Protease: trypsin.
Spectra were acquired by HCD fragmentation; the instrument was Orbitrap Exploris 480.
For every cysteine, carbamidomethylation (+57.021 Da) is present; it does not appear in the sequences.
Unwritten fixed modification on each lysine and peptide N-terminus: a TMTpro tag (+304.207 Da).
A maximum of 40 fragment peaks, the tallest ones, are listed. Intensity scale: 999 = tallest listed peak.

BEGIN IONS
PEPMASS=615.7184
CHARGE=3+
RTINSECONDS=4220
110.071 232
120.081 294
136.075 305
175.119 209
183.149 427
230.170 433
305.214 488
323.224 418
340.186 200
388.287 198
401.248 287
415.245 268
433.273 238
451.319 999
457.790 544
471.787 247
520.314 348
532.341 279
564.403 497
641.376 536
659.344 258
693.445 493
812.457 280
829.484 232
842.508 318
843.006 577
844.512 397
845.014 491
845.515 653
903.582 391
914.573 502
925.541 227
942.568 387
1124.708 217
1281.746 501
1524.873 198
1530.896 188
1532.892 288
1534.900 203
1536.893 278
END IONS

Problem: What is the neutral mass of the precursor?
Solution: In daltons, 1844.133, from (m/z − 1.00728) × 3.

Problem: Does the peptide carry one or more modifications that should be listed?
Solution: None to report.

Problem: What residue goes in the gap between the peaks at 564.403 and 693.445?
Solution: They sit 129.042 apart, and that matches glutamate (E) (residue mass 129.043).

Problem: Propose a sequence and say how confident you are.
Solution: ERPAAIPIEIK
Estimated confidence: 0.98

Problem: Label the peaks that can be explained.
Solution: 305.21 = intact tag, 340.19 = int PIE, 415.25 = b5++, 451.32 = y1, 471.79 = b6++, 520.31 = b7++, 564.40 = y2, 641.38 = b9++, 693.45 = y3, 812.46 = b5-NH3, 829.48 = b5, 903.58 = y5, 914.57 = a6, 925.54 = b6-NH3, 942.57 = b6, 1281.75 = b9

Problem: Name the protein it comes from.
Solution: Serine/threonine-protein kinase 38-like (STK38L, Q9Y2H1), residues 393 to 403.

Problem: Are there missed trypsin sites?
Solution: None.